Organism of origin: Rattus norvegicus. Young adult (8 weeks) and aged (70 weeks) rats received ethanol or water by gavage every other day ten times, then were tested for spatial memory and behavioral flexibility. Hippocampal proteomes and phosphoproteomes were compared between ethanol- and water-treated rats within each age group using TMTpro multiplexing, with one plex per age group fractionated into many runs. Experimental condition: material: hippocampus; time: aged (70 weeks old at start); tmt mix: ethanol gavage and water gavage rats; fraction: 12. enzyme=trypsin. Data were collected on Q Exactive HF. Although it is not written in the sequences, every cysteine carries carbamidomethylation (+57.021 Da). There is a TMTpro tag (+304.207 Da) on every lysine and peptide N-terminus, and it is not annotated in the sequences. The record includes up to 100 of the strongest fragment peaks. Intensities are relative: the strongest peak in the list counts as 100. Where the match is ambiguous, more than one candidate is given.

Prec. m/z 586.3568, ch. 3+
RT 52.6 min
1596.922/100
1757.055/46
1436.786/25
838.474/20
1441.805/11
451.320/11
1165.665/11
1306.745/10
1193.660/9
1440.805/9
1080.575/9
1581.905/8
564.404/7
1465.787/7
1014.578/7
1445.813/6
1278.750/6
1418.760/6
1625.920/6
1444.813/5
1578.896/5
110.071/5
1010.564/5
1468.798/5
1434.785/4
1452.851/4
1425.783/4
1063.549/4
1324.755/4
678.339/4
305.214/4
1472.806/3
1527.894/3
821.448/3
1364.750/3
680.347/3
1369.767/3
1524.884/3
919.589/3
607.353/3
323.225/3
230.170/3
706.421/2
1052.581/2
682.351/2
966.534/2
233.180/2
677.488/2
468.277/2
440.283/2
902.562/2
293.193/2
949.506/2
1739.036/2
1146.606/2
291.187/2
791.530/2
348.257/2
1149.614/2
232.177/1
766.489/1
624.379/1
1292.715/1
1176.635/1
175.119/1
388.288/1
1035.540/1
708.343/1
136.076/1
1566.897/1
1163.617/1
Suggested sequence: YRVDQNLLK
Chance of being right: 0.99
PTMs: only the fixed ones; Molecular formula: C67[13C]14H135N17[15N]4O21; Monoisotopic mass: 1756.0492 Da; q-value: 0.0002; Organism: Rattus norvegicus; Residues the ladder does not order: V3-D4
Identified fragments:
imm. Y	136.076
intact tag	305.214
a1	440.283
y1	451.320
b1	468.277
y2	564.404
b2-NH3	607.353
b2	624.379
y3	677.488
b3-NH3	706.421
y4	791.530
b4-NH3	821.448
b4	838.474
y5-NH3	902.562
y5	919.589
b5-NH3	949.506
b5	966.534
a6	1052.581
b6-NH3	1063.549
b6	1080.575
a7	1165.665
b7-NH3	1176.635
b7	1193.660
a8	1278.750
b8	1306.745
parent	1757.055